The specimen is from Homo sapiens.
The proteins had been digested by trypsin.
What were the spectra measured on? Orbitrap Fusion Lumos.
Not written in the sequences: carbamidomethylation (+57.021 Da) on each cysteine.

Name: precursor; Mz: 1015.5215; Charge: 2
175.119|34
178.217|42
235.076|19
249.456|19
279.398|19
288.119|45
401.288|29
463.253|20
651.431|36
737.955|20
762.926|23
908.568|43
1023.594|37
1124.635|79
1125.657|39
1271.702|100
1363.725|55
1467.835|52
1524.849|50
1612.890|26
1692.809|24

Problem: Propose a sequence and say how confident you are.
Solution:
- TGEMSGPVFTDSGIHIILR: very high, 99%

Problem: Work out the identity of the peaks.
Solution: 175.119: y1, 288.119: b3, 401.288: y3, 651.431: y5, 762.926: y14²⁺, 908.568: y8, 1023.594: y9, 1124.635: y10, 1271.702: y11, 1467.835: y13, 1524.849: y14

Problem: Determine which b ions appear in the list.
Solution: b3.

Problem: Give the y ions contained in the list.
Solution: y1, y3, y5, y8, y9, y10, y11, y13 and y14.

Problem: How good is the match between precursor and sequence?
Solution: Computed m/z 1015.5224, giving -0.9 ppm error.